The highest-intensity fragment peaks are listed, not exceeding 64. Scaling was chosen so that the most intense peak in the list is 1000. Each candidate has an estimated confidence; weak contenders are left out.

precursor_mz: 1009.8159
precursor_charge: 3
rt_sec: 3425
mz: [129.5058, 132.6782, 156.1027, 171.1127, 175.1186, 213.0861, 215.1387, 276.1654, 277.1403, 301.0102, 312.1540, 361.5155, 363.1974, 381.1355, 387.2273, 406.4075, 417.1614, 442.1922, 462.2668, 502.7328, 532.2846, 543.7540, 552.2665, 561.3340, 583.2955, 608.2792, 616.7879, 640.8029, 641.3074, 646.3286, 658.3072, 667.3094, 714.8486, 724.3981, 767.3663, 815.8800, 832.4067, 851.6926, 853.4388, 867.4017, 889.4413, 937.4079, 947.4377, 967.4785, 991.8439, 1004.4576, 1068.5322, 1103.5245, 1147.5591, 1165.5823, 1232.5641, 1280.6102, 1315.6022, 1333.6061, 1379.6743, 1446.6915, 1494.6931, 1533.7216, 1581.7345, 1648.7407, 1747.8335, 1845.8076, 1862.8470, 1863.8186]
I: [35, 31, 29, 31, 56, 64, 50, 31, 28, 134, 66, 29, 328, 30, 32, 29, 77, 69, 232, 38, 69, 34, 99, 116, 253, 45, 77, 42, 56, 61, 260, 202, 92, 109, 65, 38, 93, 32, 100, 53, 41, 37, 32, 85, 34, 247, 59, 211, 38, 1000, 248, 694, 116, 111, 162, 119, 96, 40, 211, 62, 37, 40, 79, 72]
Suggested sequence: HPPK(+72.02)NWGDVETLSDVDPTNEYVVSTR (very likely)
Formula: C132H199N35O47; Calculated mass: 3026.4258 Da; Error: +0.0 ppm; Intensity explained: 91%; Stretches of unproven order: H1-K4
Marked peaks: 175.1186 is y1 +R | 276.1654 is y2 +T | 363.1974 is y3 +S | 462.2668 is y4 +V | 561.3340 is y5 +V | 724.3981 is y6 +Y | 853.4388 is y7 +E | 967.4785 is y8 +N | 1068.5322 is y9 +T | 1165.5823 is y10 +P | 583.2955 is y10(2+) | 1280.6102 is y11 +D | 640.8029 is y11(2+) | 1379.6743 is y12 +V | 1494.6931 is y13 +D | 1581.7345 is y14 +S | 532.2846 is b4 | 646.3286 is b5 +N | 832.4067 is b6 +W | 889.4413 is b7 +G | 1004.4576 is b8 +D | 502.7328 is b8(2+) | 1103.5245 is b9 +V | 552.2665 is b9(2+) | 1232.5641 is b10 +E | 616.7879 is b10(2+) | 1333.6061 is b11 +T | 667.3094 is b11(2+) | 1446.6915 is b12 +L | 1533.7216 is b13 +S | 767.3663 is b13(2+) | 1648.7407 is b14 +D | 1747.8335 is b15 +V | 1862.8470 is b16 +D | 1147.5591 is y10-18 | 543.7540 is b9-17(2+) | 608.2792 is b10-17(2+) | 1315.6022 is b11-18 | 658.3072 is b11-18(2+) | 714.8486 is b12-18(2+) | 815.8800 is b14-18(2+) | 1845.8076 is b16-17 | 213.0861 is int. DP | 215.1387 is int. TL | 312.1540 is int. VDP | 417.1614 is int. SDVD | 442.1922 is int. PTNE | 641.3074 is y11(2+) 13C

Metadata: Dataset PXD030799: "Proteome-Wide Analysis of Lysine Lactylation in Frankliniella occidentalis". Taxon: Frankliniella sp. BIOUG14947-G11. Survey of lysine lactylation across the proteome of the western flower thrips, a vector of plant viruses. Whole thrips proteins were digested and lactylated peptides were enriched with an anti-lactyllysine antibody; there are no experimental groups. Experimental condition: material: whole insect; extract: anti-lactyllysine immunoaffinity enrichment. Peptides were generated by digestion with trypsin. Instrument: Q Exactive HF, HCD.